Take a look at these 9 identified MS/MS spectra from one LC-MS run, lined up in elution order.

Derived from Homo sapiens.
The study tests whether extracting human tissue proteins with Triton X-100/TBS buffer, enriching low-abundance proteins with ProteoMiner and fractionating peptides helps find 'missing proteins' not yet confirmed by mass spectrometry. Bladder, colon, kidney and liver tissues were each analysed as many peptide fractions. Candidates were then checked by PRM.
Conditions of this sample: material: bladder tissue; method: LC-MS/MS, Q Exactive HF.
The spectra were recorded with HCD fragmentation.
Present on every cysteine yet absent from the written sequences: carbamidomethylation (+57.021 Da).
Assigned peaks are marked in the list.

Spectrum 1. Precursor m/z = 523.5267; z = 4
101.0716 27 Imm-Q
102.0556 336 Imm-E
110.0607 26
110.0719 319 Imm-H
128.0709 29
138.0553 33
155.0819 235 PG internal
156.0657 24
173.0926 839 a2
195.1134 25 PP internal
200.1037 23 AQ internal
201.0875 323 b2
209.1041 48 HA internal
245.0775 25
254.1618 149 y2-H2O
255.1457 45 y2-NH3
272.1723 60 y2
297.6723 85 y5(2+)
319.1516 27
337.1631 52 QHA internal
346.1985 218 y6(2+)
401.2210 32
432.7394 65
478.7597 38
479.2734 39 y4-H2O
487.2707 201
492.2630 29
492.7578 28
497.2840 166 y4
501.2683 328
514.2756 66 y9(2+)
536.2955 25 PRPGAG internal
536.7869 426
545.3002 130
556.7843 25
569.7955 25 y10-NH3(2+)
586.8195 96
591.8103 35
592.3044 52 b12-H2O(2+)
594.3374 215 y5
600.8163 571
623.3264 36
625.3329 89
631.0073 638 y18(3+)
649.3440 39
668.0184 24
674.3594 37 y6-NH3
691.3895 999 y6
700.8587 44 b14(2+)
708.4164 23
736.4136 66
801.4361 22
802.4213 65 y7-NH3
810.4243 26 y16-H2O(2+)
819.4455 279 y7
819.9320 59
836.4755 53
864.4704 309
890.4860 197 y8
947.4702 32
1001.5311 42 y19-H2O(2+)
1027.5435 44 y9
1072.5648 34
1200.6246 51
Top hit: AEPRPGAGSLQHAQPPPQPR
Confidence in the match: 90%
Mass error: +0.3 ppm
Bonds covered: 8 of 19
Order not shown by the fragments: A1-E2, P3-Q11, P17-Q18, P19-R20

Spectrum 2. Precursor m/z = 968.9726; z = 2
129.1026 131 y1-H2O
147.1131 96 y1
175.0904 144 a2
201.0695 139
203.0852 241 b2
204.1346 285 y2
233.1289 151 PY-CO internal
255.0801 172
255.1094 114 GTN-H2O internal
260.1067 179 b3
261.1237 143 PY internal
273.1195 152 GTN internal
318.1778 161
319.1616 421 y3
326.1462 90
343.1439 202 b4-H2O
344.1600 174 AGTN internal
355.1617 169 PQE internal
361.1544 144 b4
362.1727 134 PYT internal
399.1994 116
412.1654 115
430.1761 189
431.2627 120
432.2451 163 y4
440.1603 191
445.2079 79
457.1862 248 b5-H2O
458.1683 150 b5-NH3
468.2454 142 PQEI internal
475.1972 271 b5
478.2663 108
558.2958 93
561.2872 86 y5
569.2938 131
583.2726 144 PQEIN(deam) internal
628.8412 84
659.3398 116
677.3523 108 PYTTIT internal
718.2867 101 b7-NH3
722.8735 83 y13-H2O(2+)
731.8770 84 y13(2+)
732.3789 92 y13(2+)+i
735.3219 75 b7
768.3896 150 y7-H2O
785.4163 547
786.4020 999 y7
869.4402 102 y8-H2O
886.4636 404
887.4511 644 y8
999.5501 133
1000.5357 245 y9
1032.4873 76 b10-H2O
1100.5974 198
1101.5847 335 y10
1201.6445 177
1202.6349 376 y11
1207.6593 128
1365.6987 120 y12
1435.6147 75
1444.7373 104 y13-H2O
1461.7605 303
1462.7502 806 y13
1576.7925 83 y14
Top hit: MAGTNPYTTITPQEIN(deam)GK
Confidence in the match: 98%
Mass error: +3.0 ppm
Bonds covered: 15 of 17
Order not shown by the fragments: M1-A2, P12-Q13

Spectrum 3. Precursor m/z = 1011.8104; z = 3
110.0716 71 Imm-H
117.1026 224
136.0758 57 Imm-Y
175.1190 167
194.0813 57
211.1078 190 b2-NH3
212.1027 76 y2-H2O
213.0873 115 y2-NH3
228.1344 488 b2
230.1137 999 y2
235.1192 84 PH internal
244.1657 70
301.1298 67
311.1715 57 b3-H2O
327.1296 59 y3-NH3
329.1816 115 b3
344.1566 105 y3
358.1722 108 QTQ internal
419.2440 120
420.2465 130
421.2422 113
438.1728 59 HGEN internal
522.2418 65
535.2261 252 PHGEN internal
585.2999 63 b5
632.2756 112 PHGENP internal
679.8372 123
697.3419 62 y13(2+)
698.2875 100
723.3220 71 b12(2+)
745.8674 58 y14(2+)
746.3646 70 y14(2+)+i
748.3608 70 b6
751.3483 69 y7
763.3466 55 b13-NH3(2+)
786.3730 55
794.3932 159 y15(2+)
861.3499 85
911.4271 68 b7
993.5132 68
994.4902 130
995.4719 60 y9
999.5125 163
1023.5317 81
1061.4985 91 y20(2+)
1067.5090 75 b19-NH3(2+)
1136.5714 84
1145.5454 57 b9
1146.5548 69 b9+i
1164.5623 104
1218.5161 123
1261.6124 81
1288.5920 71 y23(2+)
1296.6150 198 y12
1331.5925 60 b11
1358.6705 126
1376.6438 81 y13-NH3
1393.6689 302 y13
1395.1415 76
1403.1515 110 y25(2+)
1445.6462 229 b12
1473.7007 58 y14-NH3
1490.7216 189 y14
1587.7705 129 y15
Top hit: VQTQQYYPHGENPPPPGFIMHGNVNPN with an M+1 precursor
Confidence in the match: 90%
Bonds covered: 16 of 26
Order not shown by the fragments: V1-Q2, P8-H9, G10-E11, P16-F18, I19-M20, H21-V24, P26-N27

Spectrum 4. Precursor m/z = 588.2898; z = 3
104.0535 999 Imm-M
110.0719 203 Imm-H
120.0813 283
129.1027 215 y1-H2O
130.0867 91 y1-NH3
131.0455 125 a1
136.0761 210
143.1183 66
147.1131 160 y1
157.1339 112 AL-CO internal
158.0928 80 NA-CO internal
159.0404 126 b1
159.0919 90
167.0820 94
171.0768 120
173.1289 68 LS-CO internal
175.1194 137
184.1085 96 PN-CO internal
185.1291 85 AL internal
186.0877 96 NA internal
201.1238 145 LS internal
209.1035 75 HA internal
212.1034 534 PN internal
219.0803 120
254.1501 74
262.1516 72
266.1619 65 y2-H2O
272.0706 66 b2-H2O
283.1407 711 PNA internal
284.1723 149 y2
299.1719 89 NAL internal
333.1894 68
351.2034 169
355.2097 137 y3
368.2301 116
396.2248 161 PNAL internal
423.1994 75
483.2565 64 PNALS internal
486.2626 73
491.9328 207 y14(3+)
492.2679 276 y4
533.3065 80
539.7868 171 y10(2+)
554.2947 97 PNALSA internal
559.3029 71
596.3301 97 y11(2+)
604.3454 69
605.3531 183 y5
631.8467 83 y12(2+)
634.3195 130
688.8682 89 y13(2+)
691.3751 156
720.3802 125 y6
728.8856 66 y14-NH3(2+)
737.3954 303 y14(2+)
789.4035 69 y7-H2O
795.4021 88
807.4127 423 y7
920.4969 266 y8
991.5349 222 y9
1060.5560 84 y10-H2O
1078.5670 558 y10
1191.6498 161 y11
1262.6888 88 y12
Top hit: (carb)-DMPNALSALSDLHAHK
Confidence in the match: 99%
Mass error: +0.4 ppm
Bonds covered: 15 of 15
Order not shown by the fragments: none

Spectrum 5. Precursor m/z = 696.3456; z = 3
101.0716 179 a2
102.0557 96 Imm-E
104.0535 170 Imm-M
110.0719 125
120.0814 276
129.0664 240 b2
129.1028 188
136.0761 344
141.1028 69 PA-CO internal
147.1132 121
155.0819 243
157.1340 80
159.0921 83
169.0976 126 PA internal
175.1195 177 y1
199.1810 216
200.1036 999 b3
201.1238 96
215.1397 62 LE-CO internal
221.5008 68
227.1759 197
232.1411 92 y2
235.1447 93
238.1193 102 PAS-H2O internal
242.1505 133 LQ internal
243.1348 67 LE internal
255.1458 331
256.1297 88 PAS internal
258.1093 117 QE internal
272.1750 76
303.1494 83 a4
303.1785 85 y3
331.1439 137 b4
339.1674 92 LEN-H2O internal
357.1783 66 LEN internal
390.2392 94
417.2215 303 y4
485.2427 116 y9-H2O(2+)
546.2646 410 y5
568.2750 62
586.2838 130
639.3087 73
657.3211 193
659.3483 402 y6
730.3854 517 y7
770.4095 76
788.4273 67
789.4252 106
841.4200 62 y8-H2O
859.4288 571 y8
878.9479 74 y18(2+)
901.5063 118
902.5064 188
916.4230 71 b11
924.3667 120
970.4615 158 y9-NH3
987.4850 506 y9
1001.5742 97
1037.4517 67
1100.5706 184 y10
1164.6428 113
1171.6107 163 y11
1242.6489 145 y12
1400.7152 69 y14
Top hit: GAAMPASTSAAALQEALENAGR
Confidence in the match: 99%
Mass error: +1.7 ppm
Bonds covered: 16 of 21
Order not shown by the fragments: G1-A2, P5-T8, S9-A10

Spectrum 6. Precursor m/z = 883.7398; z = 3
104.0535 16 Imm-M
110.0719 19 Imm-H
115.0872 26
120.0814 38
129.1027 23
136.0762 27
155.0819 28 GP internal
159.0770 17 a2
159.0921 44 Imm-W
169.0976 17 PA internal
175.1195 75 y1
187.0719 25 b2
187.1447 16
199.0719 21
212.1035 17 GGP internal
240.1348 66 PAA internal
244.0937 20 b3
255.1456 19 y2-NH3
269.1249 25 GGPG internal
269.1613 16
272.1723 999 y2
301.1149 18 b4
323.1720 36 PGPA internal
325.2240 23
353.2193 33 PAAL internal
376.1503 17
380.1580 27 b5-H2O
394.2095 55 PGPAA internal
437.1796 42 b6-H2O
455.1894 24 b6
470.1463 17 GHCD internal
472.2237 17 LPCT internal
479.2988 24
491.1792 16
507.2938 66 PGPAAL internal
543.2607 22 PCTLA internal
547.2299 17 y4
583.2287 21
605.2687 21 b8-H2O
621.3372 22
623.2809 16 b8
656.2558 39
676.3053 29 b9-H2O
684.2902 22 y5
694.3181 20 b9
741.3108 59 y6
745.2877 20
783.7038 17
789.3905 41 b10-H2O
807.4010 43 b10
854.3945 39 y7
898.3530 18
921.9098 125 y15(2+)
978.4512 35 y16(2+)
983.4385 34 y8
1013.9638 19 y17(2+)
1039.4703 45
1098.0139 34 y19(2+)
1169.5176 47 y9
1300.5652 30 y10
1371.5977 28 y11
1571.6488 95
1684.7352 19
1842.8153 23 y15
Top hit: GEGGPGPAALPCTLAMWELGHCDPR
Confidence in the match: 99%
Mass error: +1.6 ppm
Bonds covered: 17 of 24
Order not shown by the fragments: G1-E2, P5-G6, P7-A8, P11-L14, C22-D23

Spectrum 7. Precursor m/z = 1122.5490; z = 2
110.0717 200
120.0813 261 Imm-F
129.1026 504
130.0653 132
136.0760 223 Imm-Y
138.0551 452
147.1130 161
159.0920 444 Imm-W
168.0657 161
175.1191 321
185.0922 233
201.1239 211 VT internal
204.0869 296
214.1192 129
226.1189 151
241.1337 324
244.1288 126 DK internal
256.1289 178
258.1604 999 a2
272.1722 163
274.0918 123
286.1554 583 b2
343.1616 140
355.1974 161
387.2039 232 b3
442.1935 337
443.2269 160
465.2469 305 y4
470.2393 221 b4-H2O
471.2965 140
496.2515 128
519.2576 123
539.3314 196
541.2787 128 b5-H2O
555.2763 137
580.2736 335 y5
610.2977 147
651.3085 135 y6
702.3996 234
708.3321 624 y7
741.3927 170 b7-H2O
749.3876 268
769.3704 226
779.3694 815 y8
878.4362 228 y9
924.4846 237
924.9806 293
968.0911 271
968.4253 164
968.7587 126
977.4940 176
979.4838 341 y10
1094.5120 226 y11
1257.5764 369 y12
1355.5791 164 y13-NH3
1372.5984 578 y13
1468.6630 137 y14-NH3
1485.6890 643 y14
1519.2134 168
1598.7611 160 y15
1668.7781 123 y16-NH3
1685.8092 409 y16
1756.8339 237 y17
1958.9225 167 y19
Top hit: WVTTASLLDYDTVAGADKFGN
Confidence in the match: 99%
Mass error: +3.9 ppm
Bonds covered: 16 of 20
Order not shown by the fragments: W1-V2, K18-N21

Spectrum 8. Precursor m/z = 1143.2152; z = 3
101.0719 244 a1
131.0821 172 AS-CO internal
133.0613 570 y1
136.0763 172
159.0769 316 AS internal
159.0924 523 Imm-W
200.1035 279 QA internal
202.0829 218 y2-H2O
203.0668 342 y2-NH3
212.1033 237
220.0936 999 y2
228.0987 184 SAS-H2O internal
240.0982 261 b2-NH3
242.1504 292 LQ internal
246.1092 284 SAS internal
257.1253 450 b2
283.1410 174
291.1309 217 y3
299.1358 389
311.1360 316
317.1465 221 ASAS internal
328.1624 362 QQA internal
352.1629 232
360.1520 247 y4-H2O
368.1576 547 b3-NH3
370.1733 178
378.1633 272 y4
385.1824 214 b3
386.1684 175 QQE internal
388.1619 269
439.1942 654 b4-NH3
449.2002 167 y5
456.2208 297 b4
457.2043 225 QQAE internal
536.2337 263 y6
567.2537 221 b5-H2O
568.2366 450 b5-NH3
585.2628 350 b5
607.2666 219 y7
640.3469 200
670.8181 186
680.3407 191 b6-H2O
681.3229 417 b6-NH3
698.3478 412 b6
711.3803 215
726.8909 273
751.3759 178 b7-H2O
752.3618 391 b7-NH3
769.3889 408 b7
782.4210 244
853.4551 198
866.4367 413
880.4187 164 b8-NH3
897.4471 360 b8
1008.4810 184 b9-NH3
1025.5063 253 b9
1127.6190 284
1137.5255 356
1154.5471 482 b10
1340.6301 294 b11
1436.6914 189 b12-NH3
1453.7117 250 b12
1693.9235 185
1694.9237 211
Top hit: QQQAELAQQEWLQMQQAAQQAQLAAASASASN
Confidence in the match: 99%
Mass error: +0.4 ppm
Bonds covered: 18 of 31
Order not shown by the fragments: Q13-A25

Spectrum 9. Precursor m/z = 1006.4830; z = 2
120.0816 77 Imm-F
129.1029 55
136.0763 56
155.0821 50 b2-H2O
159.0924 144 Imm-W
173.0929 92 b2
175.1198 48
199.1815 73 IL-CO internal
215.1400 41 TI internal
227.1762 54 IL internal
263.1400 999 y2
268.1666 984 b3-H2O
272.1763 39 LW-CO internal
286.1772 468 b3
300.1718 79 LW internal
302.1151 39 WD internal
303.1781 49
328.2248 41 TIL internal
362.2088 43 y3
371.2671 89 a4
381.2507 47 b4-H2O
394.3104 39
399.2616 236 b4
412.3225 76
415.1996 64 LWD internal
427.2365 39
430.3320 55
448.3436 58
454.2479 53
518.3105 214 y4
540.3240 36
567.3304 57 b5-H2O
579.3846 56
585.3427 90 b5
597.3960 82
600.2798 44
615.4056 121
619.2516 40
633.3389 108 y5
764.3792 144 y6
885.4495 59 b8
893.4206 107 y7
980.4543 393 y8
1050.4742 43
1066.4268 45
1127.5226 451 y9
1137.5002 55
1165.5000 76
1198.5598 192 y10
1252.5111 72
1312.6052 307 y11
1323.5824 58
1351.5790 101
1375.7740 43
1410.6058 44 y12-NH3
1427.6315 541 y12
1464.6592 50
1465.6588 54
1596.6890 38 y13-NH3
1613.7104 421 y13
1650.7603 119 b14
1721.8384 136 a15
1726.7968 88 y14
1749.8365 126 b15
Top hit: ATILWDNAFSEMDRVPF
Confidence in the match: 99%
Mass error: +0.2 ppm
Bonds covered: 14 of 16
Order not shown by the fragments: A1-T2, P16-F17